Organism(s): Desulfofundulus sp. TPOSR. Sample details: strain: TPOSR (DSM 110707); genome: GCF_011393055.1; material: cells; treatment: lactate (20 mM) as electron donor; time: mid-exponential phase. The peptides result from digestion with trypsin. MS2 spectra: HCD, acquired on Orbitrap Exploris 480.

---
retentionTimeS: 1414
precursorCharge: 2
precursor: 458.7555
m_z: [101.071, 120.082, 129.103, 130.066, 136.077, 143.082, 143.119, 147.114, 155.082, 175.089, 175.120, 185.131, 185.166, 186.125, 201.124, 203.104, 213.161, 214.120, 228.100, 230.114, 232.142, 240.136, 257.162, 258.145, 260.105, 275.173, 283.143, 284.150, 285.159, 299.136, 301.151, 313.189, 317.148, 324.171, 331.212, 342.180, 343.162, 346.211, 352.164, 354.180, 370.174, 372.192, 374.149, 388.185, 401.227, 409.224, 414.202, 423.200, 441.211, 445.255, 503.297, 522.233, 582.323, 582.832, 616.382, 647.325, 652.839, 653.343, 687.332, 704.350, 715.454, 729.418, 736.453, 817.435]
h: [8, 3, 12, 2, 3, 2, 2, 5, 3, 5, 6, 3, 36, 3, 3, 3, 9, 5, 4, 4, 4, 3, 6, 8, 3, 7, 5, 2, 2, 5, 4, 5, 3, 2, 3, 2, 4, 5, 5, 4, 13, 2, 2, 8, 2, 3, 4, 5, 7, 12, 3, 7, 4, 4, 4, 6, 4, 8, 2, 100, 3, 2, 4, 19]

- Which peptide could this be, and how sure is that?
  VLGW(+15.99)NVGR [0.90]

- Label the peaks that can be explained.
  * 175.12 = y1
* 232.14 = y2
* 331.21 = y3
* 445.26 = y4
* 647.33 = y5
* 324.17 = y5++
* 704.35 = y6
* 817.44 = y7
* 409.22 = y7++
* 213.16 = b2
* 687.33 = y6-NH3
* 185.17 = a2
* 186.13 = NV-CO internal
* 214.12 = NV internal
* 260.11 = GW(+15.99) internal
* 374.15 = GW(+15.99)N internal

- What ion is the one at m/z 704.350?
  At m/z 704.350 the ion is y6, which denotes the last 6 residues (GWNVGR), charge 1+.

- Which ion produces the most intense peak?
  That's y6 at m/z 704.350, in other words the last 6 residues (GWNVGR), charge 1+.

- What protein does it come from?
  NADPH-dependent 2,4-dienoyl-CoA reductase, sulfur reductase (SAMN02745219_01747, A0A1M6GIJ0, Desulfofundulus thermosubterraneus), residues 340 to 347.

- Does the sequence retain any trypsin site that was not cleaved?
  No.